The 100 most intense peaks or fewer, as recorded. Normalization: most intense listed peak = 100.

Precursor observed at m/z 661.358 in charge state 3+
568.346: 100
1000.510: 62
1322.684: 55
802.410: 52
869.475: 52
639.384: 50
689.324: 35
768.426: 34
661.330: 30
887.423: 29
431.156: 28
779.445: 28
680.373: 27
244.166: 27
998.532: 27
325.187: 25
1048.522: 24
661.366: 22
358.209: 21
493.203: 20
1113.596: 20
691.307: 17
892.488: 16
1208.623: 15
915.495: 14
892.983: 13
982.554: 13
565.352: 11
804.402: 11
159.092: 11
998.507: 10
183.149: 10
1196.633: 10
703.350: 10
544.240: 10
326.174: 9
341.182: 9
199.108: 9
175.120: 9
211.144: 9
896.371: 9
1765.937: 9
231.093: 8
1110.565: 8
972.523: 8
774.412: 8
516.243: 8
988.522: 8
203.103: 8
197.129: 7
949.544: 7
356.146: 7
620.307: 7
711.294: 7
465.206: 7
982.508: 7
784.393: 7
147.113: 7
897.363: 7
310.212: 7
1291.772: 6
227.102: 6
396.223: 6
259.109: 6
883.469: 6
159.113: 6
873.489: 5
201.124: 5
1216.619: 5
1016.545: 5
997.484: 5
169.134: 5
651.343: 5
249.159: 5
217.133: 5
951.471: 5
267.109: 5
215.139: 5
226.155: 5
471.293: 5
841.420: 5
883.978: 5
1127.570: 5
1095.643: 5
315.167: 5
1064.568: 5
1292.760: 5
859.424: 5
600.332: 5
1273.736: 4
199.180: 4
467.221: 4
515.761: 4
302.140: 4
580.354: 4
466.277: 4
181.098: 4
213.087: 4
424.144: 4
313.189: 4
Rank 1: LGGSAQTNGTLVVPPVVGC[Carbamidomethyl]R
Assignment confidence: good
Alternatives: none in contention
Mods: carbamidomethylation on C19; Formula: C84H144N26O27S; Monoisotopic mass: 1981.0415 Da; Bond coverage: 4 of 19; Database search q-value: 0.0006; Protein match: Uncharacterized protein (SMACR_03000, A0A8S8ZX57); Position in protein: 487-506; Observed mass: 1981.052 Da; Order not fixed by the main ion series: L1-S4, A5-T10, V12-C19
Assignments: [(1000.510, "b11+"), (887.423, "b10+"), (982.554, "y9+"), (175.120, "y1+"), (982.508, "b11-H2O+"), (1095.643, "y10+"), (315.167, "b4+"), (859.424, "a10+")]

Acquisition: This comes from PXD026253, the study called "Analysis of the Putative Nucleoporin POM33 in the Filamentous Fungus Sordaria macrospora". organism=Sordaria macrospora. The proteins underwent trypsin digestion. For these measurements the instrument was Q Exactive HF. These are deconvoluted peaks, so an ion of higher charge, the precursor included, can appear at its 1+ m/z.